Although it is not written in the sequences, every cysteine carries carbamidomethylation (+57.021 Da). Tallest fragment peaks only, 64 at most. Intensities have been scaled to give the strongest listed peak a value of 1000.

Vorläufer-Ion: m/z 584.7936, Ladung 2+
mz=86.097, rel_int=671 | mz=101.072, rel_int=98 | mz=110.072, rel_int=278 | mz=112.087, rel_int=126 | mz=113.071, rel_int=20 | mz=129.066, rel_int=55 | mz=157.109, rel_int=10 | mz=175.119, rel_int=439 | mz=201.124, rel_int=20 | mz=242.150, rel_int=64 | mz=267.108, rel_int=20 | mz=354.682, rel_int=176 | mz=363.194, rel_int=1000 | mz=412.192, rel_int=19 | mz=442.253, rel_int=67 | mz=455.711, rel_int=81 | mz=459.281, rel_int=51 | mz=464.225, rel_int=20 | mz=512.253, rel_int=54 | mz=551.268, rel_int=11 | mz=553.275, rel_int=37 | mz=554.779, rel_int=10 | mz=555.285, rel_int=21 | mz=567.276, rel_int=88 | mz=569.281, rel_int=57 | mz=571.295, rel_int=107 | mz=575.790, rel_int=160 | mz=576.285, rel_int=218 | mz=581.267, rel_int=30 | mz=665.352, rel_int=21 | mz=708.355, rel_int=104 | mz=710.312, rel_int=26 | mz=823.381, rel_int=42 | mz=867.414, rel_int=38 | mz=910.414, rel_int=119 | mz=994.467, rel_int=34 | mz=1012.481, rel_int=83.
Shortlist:
- GALSDHEQRR (prob. 0.99)
Molecular formula: C46H77N19O17
Error: -1.6 ppm
Bond coverage: 6 of 9
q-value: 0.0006
Measured neutral mass: 1167.573 Da
Stretches of unproven order: G1-A2, S4-D5, Q8-R9
Labelled peaks:
* 175.119 = y1 +R
* 459.281 = y3 +QR
* 363.194 = y5 2+ +HE
* 464.225 = y7 2+ +SD
* 129.066 = b2 +GA
* 242.150 = b3 +L
* 581.267 = b6 +SDH
* 710.312 = b7 +E
* 994.467 = b9 +QR
* 157.109 = y1-H2O
* 442.253 = y3-NH3
* 571.295 = y4-NH3
* 708.355 = y5-NH3
* 354.682 = y5-NH3 2+
* 823.381 = y6-NH3
* 412.192 = y6-NH3 2+
* 910.414 = y7-NH3
* 455.711 = y7-NH3 2+
* 512.253 = y8-NH3 2+
* 101.072 = a2
* 553.275 = a6
* 575.790 = p-H2O 2+
* 576.285 = p-NH3 2+
* 201.124 = internal LS
* 267.108 = internal HE
* 551.268 = internal HEQR
* 86.097 = immonium L/I
* 110.072 = immonium H
* 112.087 = immonium R-NH3

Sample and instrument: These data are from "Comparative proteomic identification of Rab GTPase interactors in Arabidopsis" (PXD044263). Sample from Arabidopsis thaliana. Conditions of this sample: strain: Col-0; material: roots; treatment: naphthyl acetic acid; dose: 5 µM; time: 3 days after treatment (17 days growth); medium: 0.3x Murashige and Skoog, 1% sucrose, liquid; extract: anti-GFP co-immunoprecipitation of crosslinked microsomes. The enzyme used for digestion was trypsin. Mass spectrometer used: Q Exactive.